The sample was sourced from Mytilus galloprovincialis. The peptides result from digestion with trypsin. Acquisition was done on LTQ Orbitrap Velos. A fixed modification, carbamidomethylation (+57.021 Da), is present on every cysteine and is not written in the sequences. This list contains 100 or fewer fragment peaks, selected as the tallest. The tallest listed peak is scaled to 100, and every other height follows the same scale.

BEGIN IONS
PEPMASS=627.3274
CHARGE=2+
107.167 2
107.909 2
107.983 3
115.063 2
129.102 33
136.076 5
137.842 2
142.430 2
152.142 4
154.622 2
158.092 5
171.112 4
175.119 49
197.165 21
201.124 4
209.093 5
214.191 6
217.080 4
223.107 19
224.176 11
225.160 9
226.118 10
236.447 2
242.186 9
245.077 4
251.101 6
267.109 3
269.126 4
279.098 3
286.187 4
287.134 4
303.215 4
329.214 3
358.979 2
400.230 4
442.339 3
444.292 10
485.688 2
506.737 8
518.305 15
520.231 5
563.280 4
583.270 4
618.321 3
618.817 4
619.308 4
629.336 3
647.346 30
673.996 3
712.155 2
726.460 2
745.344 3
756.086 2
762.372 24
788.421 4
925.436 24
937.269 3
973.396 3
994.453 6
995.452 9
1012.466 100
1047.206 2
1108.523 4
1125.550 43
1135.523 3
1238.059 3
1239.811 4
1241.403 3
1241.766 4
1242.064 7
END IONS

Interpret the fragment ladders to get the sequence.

Given a precursor m/z of 627.3274 and a charge of 2+, the neutral mass equals 1252.640 Da.

The y-ion series, read from the C-terminus, with a start of 19.018 (water plus a proton):
y1 175.119: +156.101 = R
y2 303.215: +128.096 = K
y4 518.305: +215.090 = a gap consistent with N + T, or Q + S
y5 647.346: +129.041 = E
y6 762.372: +115.026 = D
y7 925.436: +163.064 = Y
y8 1012.466: +87.030 = S
y9 1125.550: +113.084 = L/I
Delta mass, final y ion to intact peptide (MH+): 128.10 = K

b series, N-terminal residue first, counted from a proton (1.007):
b2 242.186: +241.179 = a gap consistent with K + L/I
b3 329.214: +87.028 = S

The steps fix KLSYDE[215.090]KR, where a mass stands for residues that they leave open. Any L could be I.

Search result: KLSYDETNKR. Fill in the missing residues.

215.090: TN, 215.091 by calculation
Calculated mass 1252.641 Da; observed 1252.640 Da.

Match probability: 99%
What each peak is: 136.076 = imm Y | 158.092 = y1-NH3 | 175.119 = y1 | 201.124 = internal LS | 214.191 = a2 | 217.080 = internal DE-CO | 223.107 = internal SY-CO | 224.176 = b2-H2O | 225.160 = b2-NH3 | 242.186 = b2 | 245.077 = internal DE | 251.101 = internal SY | 279.098 = internal YD | 286.187 = y2-NH3 | 303.215 = y2 | 329.214 = b3 | 400.230 = y3-NH3 | 506.737 = y8^2 | 518.305 = y4 | 563.280 = y9^2 | 618.321 = precursor-H2O^2 | 618.817 = precursor-NH3^2 | 629.336 = y5-H2O | 647.346 = y5 | 745.344 = y6-NH3 | 762.372 = y6 | 925.436 = y7 | 994.453 = y8-H2O | 1012.466 = y8 | 1108.523 = y9-NH3 | 1125.550 = y9